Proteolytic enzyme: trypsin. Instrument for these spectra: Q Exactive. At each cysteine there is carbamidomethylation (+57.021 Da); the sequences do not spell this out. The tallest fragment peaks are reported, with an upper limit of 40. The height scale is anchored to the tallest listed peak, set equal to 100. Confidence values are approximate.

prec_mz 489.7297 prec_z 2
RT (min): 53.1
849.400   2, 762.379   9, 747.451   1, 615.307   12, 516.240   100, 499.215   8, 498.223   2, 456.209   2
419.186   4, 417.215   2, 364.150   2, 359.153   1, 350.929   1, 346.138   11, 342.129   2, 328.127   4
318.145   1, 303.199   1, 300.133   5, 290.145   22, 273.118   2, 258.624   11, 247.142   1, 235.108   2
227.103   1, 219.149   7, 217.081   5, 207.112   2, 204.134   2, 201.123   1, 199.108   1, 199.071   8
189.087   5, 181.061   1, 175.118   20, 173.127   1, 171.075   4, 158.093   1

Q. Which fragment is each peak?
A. 158.093 is y(1)-NH3, 175.118 is y(1), 189.087 is a(2), 199.071 is b(2)-H2O, 199.108 is internal PE-CO, 207.112 is internal SF-CO, 217.081 is b(2), 219.149 is internal FV-CO, 227.103 is internal PE, 235.108 is internal SF, 247.142 is internal FV, 258.624 is y(4)^2, 273.118 is y(2)-NH3, 290.145 is y(2), 342.129 is internal PED, 346.138 is b(3)-H2O, 364.150 is b(3), 419.186 is y(3), 499.215 is y(4)-NH3, 516.240 is y(4), 615.307 is y(5), 762.379 is y(6), 849.400 is y(7)

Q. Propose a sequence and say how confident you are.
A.
#1 ESFVPEDR, 99%

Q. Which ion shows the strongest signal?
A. Ion y(4) is the peak at m/z 516.240: the last 4 residues (PEDR), charge 1+.

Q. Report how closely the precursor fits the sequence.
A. Computed m/z 489.7300, giving -0.6 ppm error.

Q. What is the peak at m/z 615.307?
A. m/z 615.307 = y(5); the last 5 residues (VPEDR), charge 1+.